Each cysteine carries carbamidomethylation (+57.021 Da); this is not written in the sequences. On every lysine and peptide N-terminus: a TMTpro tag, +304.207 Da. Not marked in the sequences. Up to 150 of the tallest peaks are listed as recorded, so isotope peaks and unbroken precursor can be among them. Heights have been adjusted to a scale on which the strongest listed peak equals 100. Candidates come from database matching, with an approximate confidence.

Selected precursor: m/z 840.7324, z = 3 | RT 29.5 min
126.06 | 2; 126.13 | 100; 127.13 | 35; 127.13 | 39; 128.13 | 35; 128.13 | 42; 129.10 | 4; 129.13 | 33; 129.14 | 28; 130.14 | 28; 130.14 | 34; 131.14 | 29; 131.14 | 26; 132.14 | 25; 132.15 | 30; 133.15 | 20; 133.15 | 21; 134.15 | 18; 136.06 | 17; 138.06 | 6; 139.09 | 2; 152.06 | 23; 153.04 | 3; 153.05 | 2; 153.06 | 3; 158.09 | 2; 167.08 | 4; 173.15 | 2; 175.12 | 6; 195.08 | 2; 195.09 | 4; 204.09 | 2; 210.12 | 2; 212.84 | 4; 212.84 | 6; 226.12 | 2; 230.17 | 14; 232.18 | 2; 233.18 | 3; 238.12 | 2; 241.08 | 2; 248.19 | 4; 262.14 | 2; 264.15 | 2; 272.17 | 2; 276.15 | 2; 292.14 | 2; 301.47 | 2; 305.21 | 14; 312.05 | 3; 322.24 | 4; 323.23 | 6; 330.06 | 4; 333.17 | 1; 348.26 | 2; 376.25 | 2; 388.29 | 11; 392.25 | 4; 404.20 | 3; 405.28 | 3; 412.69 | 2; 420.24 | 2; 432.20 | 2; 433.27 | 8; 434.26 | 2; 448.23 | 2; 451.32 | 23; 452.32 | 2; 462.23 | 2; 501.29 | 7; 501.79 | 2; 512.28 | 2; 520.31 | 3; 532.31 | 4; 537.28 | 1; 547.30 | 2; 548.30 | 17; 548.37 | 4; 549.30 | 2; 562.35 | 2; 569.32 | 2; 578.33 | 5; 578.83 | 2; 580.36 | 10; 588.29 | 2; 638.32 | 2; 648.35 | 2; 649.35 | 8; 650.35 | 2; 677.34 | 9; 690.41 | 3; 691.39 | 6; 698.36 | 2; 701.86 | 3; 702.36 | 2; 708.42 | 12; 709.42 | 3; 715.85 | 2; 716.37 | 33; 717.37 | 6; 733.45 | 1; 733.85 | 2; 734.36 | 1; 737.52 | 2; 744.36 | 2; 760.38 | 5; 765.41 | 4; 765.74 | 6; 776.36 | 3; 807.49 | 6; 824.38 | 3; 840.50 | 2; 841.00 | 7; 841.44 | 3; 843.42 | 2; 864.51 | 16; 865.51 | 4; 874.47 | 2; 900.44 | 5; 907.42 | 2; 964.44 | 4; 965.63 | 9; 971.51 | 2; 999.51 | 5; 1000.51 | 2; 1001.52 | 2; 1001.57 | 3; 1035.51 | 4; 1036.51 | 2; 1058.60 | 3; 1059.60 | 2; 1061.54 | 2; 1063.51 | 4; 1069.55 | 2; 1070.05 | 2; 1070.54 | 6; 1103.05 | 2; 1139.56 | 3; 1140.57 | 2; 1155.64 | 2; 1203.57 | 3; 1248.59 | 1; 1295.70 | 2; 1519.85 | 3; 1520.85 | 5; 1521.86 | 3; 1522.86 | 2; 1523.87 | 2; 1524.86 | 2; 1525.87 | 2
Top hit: QDEM[Oxidation]M[Oxidation]GVAS[Phospho]PGHGVQEK (confidence 99%)
Modified residues: oxidation on M4, oxidation on M5 and phosphorylation on S9 | Calculated monoisotopic mass: 2519.1683 Da | Share of listed intensity explained: 68% | Bonds covered: 12 of 16 | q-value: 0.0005 | Observed mass: 2519.175 Da | Stretches of unproven order: M5-S9
Ion assignments: 126.13 reporter ion, 127.13 reporter ion, 127.13 reporter ion, 128.13 reporter ion, 128.13 reporter ion, 129.13 reporter ion, 129.14 reporter ion, 130.14 reporter ion, 130.14 reporter ion, 131.14 reporter ion, 131.14 reporter ion, 132.14 reporter ion, 132.15 reporter ion, 133.15 reporter ion, 133.15 reporter ion, 134.15 reporter ion, 292.14 int. PGH, 305.21 intact tag, 405.28 a1, 433.27 b1, 448.23 int. PGHGV, 451.32 y1, 452.32 y1 isotope, 501.29 y6++, 501.79 y6++ isotope, 520.31 a2, 548.30 b2, 549.30 b2 isotope, 562.35 y2-H2O, 569.32 y8-H2O++, 578.33 y8++, 578.83 y8++ isotope, 580.36 y2, 648.35 y10-H3PO4++, 649.35 a3, 650.35 a3 isotope, 677.34 b3, 690.41 y3-H2O, 691.39 y3-NH3, 708.42 y3, 709.42 y3 isotope, 760.38 b4-CH4SO, 807.49 y4, 824.38 b4, 864.51 y5, 865.51 y5 isotope, 907.42 b5-CH4SO, 964.44 b6-CH4SO, 1001.57 y6, 1058.60 y7, 1059.60 y7 isotope, 1063.51 b7-CH4SO, 1155.64 y8, 1295.70 y10-H3PO4

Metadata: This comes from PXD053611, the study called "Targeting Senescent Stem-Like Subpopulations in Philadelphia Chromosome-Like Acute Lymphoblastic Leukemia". In terms of species, the sample is from Mus musculus. The study looks for mechanisms of therapeutic escape in CRLF2-rearranged Ph-like acute lymphoblastic leukemia patient-derived xenografts treated in vivo with the JAK inhibitor ruxolitinib. Leukemia cells harvested at five treatment timepoints from two xenograft models were combined in one TMT16 phosphoproteomics pool. The pool was fractionated, and each run is one fraction. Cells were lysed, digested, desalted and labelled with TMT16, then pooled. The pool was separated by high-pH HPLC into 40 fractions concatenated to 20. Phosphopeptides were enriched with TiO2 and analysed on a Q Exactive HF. The sample: run type: fraction series; material: leukemia cells from xenograft; health: CRLF2-rearranged Ph-like B-cell acute lymphoblastic leukemia; treatment: ruxolitinib in vivo; extract: TiO2 phosphopeptide enrichment; mixed channels: ruxolitinib 0, 3, 7, 28, 56 days in two xenograft models; fraction: 8. Proteins were cut into peptides with trypsin. How were the spectra acquired? On Q Exactive HF, using HCD.